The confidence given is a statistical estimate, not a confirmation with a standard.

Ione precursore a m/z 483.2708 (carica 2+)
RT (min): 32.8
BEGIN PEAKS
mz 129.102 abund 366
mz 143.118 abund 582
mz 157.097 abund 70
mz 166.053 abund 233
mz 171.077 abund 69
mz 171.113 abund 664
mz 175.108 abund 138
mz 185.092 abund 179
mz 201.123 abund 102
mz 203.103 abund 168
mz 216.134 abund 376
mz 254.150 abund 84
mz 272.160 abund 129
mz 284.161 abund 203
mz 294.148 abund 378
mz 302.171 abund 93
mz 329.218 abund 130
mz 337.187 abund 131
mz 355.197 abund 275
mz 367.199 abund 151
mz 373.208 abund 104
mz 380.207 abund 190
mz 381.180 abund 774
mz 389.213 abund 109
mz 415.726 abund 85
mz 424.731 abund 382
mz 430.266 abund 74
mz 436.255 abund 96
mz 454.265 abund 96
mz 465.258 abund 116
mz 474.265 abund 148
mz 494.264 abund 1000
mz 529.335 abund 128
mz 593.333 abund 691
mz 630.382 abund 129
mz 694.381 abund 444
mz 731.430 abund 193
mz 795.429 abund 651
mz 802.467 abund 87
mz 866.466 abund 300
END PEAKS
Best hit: VATTVISKM[Oxidation]
Reliability: 99%
Chemical formula: C41H76N10O14S
Calculated mass: 964.5263 Da
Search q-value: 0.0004
From protein: Plasma protease C1 inhibitor (SERPING1, P05155)
Residues: 45-53
Neutral mass: 964.527 Da
Residues the ladder does not order: none
Ion assignments: a2+ (143.118) | y1+ (166.053) | b2+ (171.113) | TT-CO internal (175.108) | TT-H2O internal (185.092) | TV internal (201.123) | TT internal (203.103) | SK internal (216.134) | b3-H2O+ (254.150) | b3+ (272.160) | TTV-H2O internal (284.161) | y2+ (294.148) | TTV internal (302.171) | ISK internal (329.218) | b4-H2O+ (355.197) | b4+ (373.208) | y3+ (381.180) | y7-H2O++ (389.213) | y8-H2O++ (424.731) | y4-CH4SO+ (430.266) | b5-H2O+ (454.265) | precursor-H2O++ (474.265) | y4+ (494.264) | y5-CH4SO+ (529.335) | y5+ (593.333) | y6-CH4SO+ (630.382) | y6+ (694.381) | y7-CH4SO+ (731.430) | y7+ (795.429) | y8-CH4SO+ (802.467) | y8+ (866.466)

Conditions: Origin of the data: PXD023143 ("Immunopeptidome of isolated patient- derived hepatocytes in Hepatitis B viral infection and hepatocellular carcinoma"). Sample source (organism): Homo sapiens. Conditions of this sample: extract: HLA-I bound peptides (immunoprecipitation). No protease was added before measurement. Precursors were fragmented using HCD; instrument: Orbitrap Fusion Lumos.